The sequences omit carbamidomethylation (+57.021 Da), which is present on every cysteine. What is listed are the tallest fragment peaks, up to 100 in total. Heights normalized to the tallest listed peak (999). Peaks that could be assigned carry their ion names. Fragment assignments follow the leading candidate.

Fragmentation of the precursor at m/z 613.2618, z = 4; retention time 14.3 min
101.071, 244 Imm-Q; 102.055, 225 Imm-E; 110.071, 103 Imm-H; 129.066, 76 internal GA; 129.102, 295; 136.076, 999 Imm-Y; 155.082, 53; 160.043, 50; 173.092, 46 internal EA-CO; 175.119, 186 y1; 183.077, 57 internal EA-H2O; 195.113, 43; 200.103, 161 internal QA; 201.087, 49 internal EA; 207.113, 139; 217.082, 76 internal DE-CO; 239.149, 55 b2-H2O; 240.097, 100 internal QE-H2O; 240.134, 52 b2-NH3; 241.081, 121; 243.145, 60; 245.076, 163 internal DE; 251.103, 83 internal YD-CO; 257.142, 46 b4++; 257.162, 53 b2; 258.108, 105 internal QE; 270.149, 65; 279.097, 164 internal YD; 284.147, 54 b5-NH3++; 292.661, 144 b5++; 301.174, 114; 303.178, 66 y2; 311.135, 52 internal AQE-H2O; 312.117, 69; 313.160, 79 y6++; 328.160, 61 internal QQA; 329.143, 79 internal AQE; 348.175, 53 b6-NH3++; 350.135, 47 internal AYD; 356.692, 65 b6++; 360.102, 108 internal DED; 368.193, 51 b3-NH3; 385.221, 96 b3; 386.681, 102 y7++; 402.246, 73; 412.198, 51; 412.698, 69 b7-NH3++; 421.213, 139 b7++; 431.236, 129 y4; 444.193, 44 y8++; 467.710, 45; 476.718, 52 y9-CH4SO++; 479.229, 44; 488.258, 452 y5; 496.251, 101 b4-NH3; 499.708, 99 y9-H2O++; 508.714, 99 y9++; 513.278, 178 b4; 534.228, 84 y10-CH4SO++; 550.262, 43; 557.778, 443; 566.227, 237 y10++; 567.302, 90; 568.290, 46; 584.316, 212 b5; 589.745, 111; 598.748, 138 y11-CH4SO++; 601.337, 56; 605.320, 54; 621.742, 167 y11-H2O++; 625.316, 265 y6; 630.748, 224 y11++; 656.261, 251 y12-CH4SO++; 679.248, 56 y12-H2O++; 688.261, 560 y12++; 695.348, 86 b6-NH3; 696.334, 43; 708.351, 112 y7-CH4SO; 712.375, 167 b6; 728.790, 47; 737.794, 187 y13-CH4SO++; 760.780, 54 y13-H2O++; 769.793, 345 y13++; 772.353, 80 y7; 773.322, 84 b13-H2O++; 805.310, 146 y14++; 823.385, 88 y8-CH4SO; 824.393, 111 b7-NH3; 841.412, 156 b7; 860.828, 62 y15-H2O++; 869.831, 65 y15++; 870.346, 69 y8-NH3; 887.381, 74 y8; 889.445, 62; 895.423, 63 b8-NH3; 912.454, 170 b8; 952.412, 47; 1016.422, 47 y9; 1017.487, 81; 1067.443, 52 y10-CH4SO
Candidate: KQQQAQEAYDEDEDM[+15.9949]HGGAQR (prob. 0.99)
Modifications: oxidation on M15 | Elemental formula: C97H148N32O41S | Calculated monoisotopic mass: 2449.0200 Da | Explained intensity: 81% | Backbone bonds with an ion: 18 of 20 | Precursor neutral mass: 2449.018 Da | Order taken from the database: K1-Q2, G18-A19

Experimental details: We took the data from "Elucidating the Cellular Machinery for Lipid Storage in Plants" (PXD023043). Material from Nicotiana benthamiana was analysed. The sample: material: leaf GFP affinity capture eluate; extract: GFP-Trap pull-down, in-gel trypsin digest. Proteins were proteolysed with trypsin. Data acquired on Q Exactive.